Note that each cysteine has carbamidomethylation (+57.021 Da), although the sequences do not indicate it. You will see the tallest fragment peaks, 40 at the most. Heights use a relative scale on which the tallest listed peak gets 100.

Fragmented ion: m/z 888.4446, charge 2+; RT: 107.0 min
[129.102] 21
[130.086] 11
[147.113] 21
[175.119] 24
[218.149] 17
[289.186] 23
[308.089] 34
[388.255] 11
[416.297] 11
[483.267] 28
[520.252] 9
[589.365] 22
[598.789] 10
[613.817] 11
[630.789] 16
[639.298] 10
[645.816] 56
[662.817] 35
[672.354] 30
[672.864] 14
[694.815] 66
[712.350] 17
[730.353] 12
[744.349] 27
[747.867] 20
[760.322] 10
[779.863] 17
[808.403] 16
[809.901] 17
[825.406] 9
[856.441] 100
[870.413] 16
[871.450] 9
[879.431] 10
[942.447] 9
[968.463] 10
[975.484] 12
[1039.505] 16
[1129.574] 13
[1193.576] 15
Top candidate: VM[Oxidation]ADIREHYEQVAAK
Confidence in the match: 99%
Other candidates: none in contention
Molecular formula: C76H122N22O25S
Calculated monoisotopic mass: 1774.8672 Da
Intensity explained: 45%
Cleavages seen: 7 of 14
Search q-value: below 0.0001
Protein match: Keratin 91 (krt91, Q6DHB6)
Location: 271-285
Organism: Danio rerio
Residues whose order the peaks leave open: V1-D4, I5-H8, Y9-E10
Fragment matches: 129.102 y1-H2O; 130.086 y1-NH3; 147.113 y1; 218.149 y2; 289.186 y3; 388.255 y4; 630.789 b10^2; 672.354 y11^2; 694.815 b11^2; 744.349 b12^2; 779.863 b13^2; 856.441 precursor-CH4SO^2; 879.431 precursor-H2O^2; 968.463 b8

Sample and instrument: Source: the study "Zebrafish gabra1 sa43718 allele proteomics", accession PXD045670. Species sampled: Danio rerio. Conditions of this sample: material: whole brain homogenate. Proteins were proteolysed with trypsin. Which instrument? Q Exactive.